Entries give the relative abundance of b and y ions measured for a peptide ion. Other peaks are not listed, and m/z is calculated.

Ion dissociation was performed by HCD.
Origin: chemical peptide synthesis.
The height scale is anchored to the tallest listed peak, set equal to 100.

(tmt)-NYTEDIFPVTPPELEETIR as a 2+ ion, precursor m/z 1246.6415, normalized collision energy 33
175.1190 [10] = y1
288.2030 [3] = y2
344.2131 [18] = b1
389.2507 [8] = y3
507.2765 [16] = b2
518.2933 [8] = y4
608.3242 [13] = b3
647.3359 [3] = y5
737.3668 [12] = b4
760.4199 [14] = y6
852.3937 [100] = b5
965.4777 [65] = b6
986.5153 [6] = y8
1083.5681 [63] = y9
1112.5461 [67] = b7
1184.6157 [17] = y10
1209.5989 [3] = b8
1283.6842 [5] = y11
1308.6674 [13] = b9
1380.7369 [78] = y12
1409.7150 [20] = b10
1527.8053 [25] = y13
1640.8894 [13] = y14
1755.9164 [4] = y15
1884.9590 [2] = y16

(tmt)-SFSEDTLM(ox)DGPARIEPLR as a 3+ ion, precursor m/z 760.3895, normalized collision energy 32
175.1190 [12] = y1
317.2022 [3] = b1
385.2558 [12] = y3
464.2707 [2] = b2
476.2903 [1] = y8^2
504.8011 [100] = y9^2
514.2984 [1] = y4
551.3027 [1] = b3
562.3146 [2] = y10^2
627.3824 [2] = y5
680.3453 [2] = b4
742.8981 [7] = y13^2
795.3722 [10] = b5
896.4199 [3] = b6
947.9564 [4] = b15^2
1008.5949 [1] = y9
1009.5040 [2] = b7
1053.0248 [2] = b17^2
1271.5663 [4] = b9

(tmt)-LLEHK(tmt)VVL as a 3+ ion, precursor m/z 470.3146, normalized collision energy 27
132.1019 [6] = y1
231.1703 [19] = y2
361.7236 [100] = b4^2
412.7814 [6] = y5^2
456.3383 [6] = b2
540.3525 [94] = b5^2
585.3809 [44] = b3
589.8867 [50] = b6^2
639.4209 [6] = b7^2
687.4966 [19] = y4

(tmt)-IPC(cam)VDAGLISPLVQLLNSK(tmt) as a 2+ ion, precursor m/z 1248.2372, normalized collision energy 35
343.2543 [100] = b1
376.2757 [64] = y1
463.3078 [30] = y2
577.3507 [34] = y3
600.3377 [8] = b3
690.4348 [19] = y4
699.4061 [10] = b4
803.5188 [23] = y5
814.4330 [29] = b5
885.4702 [14] = b6
931.5774 [26] = y6
942.4916 [16] = b7
1030.6458 [16] = y7
1055.5757 [23] = b8
1077.1138 [11] = y18^2
1168.6598 [21] = b9
1240.7826 [54] = y9
1255.6918 [18] = b10
1327.8147 [48] = y10
1440.8987 [19] = y11
1611.0043 [11] = y13
1682.0414 [9] = y14

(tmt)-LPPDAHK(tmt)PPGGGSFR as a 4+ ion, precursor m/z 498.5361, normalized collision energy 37
175.1190 [15] = y1
322.1874 [2] = y2
339.1719 [63] = y7^2
343.2543 [100] = b1
387.6983 [76] = y8^2
406.5851 [10] = b7^3
423.5735 [3] = y10^3
430.7450 [13] = b6^2
438.9360 [2] = b8^3
440.3070 [8] = b2
447.2526 [6] = y11^3
466.2408 [3] = y4
517.9458 [2] = y13^3
523.2623 [6] = y5
550.2968 [7] = y14^3
557.3190 [3] = b13^3
566.3273 [58] = y9^2
580.2838 [40] = y6
609.3740 [27] = b7^2
634.8567 [8] = y10^2
652.3867 [90] = b4
670.3752 [6] = y11^2
677.3365 [94] = y7
723.4238 [75] = b5
727.8887 [4] = y12^2
774.3893 [100] = y8
860.4828 [4] = b6

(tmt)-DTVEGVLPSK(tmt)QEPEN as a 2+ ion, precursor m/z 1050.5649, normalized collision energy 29
262.1034 [2] = y2
345.1971 [33] = b1
359.1561 [21] = y3
446.2448 [25] = b2
488.1987 [2] = y4
545.3132 [29] = b3
579.3036 [2] = y8^2
635.8456 [1] = y9^2
674.3558 [40] = b4
731.3773 [26] = b5
742.9399 [17] = b10^2
806.9692 [26] = b11^2
830.4457 [53] = b6
871.4905 [100] = b12^2
920.0168 [5] = b13^2
943.5298 [55] = b7
973.5152 [4] = y6
984.5381 [24] = b14^2
1060.5472 [3] = y7
1127.6146 [2] = b9
1157.6000 [38] = y8
1270.6841 [12] = y9
1369.7524 [1] = y10
1426.7739 [7] = y11
1484.8724 [1] = b10
1555.8165 [3] = y12
1612.9310 [1] = b11
1654.8849 [1] = y13
1741.9736 [2] = b12
1755.9326 [1] = y14

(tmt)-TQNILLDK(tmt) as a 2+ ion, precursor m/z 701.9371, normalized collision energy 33
331.2179 [25] = b1
376.2757 [100] = y1
459.2765 [17] = b2
491.3027 [25] = y2
573.3194 [31] = b3
604.3867 [27] = y3
686.4034 [36] = b4
717.4708 [35] = y4
799.4875 [27] = b5
830.5549 [10] = y5
912.5716 [16] = b6
944.5978 [13] = y6
1027.5985 [39] = b7
1072.6564 [7] = y7

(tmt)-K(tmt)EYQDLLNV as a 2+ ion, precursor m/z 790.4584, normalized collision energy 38
232.1292 [3] = y2
504.2999 [5] = b4^2
561.8134 [100] = b5^2
587.4281 [2] = b1
618.3555 [17] = b6^2
674.8975 [5] = b7^2
716.4707 [1] = b2
731.9189 [3] = b8^2
1122.6195 [5] = b5
1235.7036 [1] = b6

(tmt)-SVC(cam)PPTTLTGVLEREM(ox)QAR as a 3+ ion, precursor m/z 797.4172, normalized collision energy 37
175.1190 [45] = y1
246.1561 [7] = y2
317.2022 [44] = b1
374.2146 [9] = y3
403.7005 [9] = y6^2
416.2707 [39] = b2
468.2218 [2] = y7^2
521.2501 [4] = y4
576.3013 [100] = b3
650.2927 [2] = y5
673.3541 [5] = b4
770.4068 [19] = b5
859.4487 [3] = y15^2
870.9794 [5] = b14^2
871.4545 [15] = b6
907.9751 [10] = y16^2
935.5007 [6] = b15^2
972.5022 [12] = b7
987.9904 [3] = y17^2
1085.5863 [46] = b8
1108.5663 [3] = b18^2
1243.6554 [3] = b10

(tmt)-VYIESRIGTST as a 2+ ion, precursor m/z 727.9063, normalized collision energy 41
120.0655 [7] = y1
207.0975 [17] = y2
308.1452 [2] = y3
329.2386 [100] = b1
365.1667 [2] = y4
478.2508 [4] = y5
489.2845 [18] = b6^2
492.3019 [87] = b2
545.8265 [1] = b7^2
574.3373 [4] = b8^2
605.3860 [53] = b3
624.8611 [2] = b9^2
634.3519 [7] = y6
668.3771 [5] = b10^2
721.3839 [43] = y7
734.4286 [50] = b4
821.4606 [14] = b5
850.4265 [9] = y8
963.5106 [11] = y9
1126.5739 [30] = y10

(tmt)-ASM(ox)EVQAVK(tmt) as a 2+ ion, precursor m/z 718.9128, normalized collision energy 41
301.2073 [53] = b1
376.2757 [100] = y1
388.2393 [43] = b2
475.3441 [45] = y2
535.2748 [5] = b3
546.3813 [57] = y3
664.3173 [15] = b4
674.4398 [39] = y4
763.3857 [7] = b5
773.5082 [24] = y5
891.4443 [9] = b6
902.5508 [15] = y6
962.4814 [10] = b7

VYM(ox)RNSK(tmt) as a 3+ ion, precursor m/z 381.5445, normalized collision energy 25
263.1390 [3] = b2
367.2296 [5] = y4^2
376.2757 [5] = y1
440.7473 [59] = y5^2
463.3078 [3] = y2
522.2789 [100] = y6^2
577.3507 [2] = y3

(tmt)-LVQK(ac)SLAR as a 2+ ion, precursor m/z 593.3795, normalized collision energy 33
175.1190 [90] = y1
246.1561 [8] = y2
343.2543 [80] = b1
359.2401 [6] = y3
370.7470 [35] = b4^2
414.2631 [27] = b5^2
442.3227 [42] = b2
446.2722 [20] = y4
570.3813 [34] = b3
616.3777 [17] = y5
740.4868 [29] = b4
744.4363 [44] = y6
827.5188 [52] = b5
843.5047 [100] = y7
940.6029 [44] = b6
1011.6400 [60] = b7